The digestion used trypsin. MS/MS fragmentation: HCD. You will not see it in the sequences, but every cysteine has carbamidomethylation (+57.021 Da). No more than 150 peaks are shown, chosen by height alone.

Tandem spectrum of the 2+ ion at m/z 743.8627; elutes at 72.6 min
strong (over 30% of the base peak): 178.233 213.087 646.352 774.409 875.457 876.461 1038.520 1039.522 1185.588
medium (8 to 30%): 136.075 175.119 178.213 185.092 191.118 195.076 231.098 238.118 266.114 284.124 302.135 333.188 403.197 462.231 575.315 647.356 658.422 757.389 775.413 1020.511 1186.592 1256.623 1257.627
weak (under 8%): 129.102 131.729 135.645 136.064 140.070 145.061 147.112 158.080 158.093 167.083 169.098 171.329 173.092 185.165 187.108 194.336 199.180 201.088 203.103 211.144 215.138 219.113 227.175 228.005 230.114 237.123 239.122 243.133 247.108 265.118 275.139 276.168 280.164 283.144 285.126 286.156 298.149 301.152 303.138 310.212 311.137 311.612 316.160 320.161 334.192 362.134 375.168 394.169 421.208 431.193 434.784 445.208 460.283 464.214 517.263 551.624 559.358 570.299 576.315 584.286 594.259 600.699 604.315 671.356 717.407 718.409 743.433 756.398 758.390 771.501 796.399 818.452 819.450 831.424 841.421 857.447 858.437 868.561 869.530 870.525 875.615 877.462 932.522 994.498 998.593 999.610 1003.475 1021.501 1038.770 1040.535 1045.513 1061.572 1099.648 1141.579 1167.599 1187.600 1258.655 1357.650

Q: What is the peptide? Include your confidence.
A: ETAFYTQALEGTR
Probability: 99%

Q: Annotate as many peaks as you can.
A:
y1 175.119
y2 276.168
y3 333.188
y4 462.231
y5 575.315
y6 646.352
y7 774.409
y8 875.457
y9 1038.520
y10 1185.588
y11 1256.623
b2 231.098
b3 302.135
y1-NH3 158.093
y3-NH3 316.160
y4-NH3 445.208
y7-H2O 756.398
y7-NH3 757.389
y8-H2O 857.447
y8-NH3 858.437
y9-H2O 1020.511
y9-NH3 1021.501
b2-H2O 213.087
b3-H2O 284.124
b4-H2O 431.193
b5-H2O 594.259
a2 203.103
TA internal 173.092
AF-CO internal 191.118
LE-CO internal 215.138
AF internal 219.113
TQ internal 230.114
YT-CO internal 237.123
LE internal 243.133
YT-H2O internal 247.108
YT internal 265.118
FY-CO internal 283.144
TQA internal 301.152
FY internal 311.137
TAF internal 320.161
YTQA internal 464.214
imm Y 136.075
b3-H2O 13C 285.126
b3 13C 303.138
y3 13C 334.192
y5 13C 576.315
y6 13C 647.356
y7-NH3 13C 758.390
y7 13C 775.413
y8 13C 876.461
y8 13C2 877.462
y9 13C 1039.522
y9 13C2 1040.535
y10 13C 1186.592
y10 13C2 1187.600
y11 13C 1257.627

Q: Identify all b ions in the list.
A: b2 and b3.

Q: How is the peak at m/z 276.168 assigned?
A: Peak m/z 276.168 -> y2: the last 2 residues (TR), charge 1+.

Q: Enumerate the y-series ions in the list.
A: y1, y2, y3, y4, y5, y6, y7, y8, y9, y10 and y11.